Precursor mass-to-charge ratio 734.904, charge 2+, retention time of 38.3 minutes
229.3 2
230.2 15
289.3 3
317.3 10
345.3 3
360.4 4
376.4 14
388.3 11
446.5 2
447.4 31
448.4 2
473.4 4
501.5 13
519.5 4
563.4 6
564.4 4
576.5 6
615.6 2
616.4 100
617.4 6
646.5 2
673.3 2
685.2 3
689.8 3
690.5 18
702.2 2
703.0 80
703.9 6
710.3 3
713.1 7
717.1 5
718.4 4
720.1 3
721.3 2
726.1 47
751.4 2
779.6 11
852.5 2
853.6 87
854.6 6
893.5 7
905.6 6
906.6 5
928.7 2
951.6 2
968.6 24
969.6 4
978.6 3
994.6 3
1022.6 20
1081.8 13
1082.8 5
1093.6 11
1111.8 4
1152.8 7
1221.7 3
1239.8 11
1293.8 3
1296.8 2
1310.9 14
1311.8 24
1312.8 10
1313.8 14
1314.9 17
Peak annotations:
y1 +K[TMT6plex]	376.4
y2 +A	447.4
y3 +E	576.5
y4 +N	690.5
y5 +Y	853.6
y6 +D	968.6
y7 +L	1081.8
y8 +A	1152.8
b1 +[TMT6plex]-S	317.3
b2 +A	388.3
b3 +L	501.5
b4 +D	616.4
b5 +Y	779.6
b6 +N	893.5
b7 +E	1022.6
b8 +A	1093.6
y6-NH3	951.6
a1	289.3
a2	360.4
a3	473.4
a7	994.6
precursor-H2O 2+	726.1
y2 isotope	448.4
b4 isotope	617.4
y5 isotope	854.6
y6 isotope	969.6
y7 isotope	1082.8
Peptide call: [TMT6plex]-SALDYNEAK[TMT6plex] 99%
Modified residues: a TMT 6/10/11-plex tag on the N-terminus and a TMT 6/10/11-plex tag on K9
Molecular formula: C59[13C]8H107N13[15N]2O21
Monoisotopic mass: 1467.7975 Da
Bonds covered: 8 of 8
Observed mass: 1467.793 Da
Specificity: one end was not made by the enzyme
Residues the ladder does not order: none

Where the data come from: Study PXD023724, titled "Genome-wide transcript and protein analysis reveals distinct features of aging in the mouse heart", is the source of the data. The biological material was derived from Mus musculus. The sample: strain: Diversity Outbred; material: heart; mixed in run: 10 mice of ages 6, 12 and 18 months, both sexes. Digestion enzyme: trypsin. Instrument = Orbitrap Fusion; fragmentation = CID. Fragments were measured at unit resolution, so match them within 0.5 m/z.